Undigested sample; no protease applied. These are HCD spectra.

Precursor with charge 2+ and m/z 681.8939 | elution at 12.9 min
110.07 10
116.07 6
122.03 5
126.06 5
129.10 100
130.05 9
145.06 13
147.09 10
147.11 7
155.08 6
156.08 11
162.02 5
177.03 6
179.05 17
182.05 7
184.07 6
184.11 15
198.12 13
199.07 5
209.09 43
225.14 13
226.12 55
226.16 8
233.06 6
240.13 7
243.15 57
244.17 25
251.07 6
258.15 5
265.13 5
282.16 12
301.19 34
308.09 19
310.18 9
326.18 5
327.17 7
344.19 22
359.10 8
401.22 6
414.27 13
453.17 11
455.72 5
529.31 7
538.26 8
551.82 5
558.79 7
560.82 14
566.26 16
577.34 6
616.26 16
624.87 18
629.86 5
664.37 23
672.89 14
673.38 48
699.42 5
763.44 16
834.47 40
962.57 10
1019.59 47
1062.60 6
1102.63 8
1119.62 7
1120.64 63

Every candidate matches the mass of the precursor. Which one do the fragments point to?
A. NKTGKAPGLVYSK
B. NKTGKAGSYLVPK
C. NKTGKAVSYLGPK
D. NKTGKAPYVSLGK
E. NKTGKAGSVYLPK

The answer is C. Matched ions (b and y): 12 for A, 14 for B, 20 for C, 12 for D and 14 for E.

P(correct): 99%
Annotated peaks: [(129.10, "y1-H2O+"), (147.11, "y1+"), (155.08, "internal-GP"), (225.14, "b2-H2O+"), (226.12, "b2-NH3+"), (226.16, "y2-H2O+"), (240.13, "internal-AVS-H2O"), (243.15, "b2+"), (244.17, "y2+"), (258.15, "internal-AVS"), (301.19, "y3+"), (326.18, "b3-H2O+"), (327.17, "b3-NH3+"), (344.19, "b3+"), (401.22, "b4+"), (414.27, "y4+"), (529.31, "b5+"), (551.82, "y11-H2O++"), (560.82, "y11++"), (577.34, "y5+"), (624.87, "y12++"), (664.37, "y6+"), (672.89, "prec-H2O++"), (673.38, "prec-NH3++"), (699.42, "b7+"), (763.44, "y7+"), (834.47, "y8+"), (962.57, "y9+"), (1019.59, "y10+"), (1062.60, "b10+"), (1102.63, "y11-H2O+"), (1119.62, "b11+"), (1120.64, "y11+")]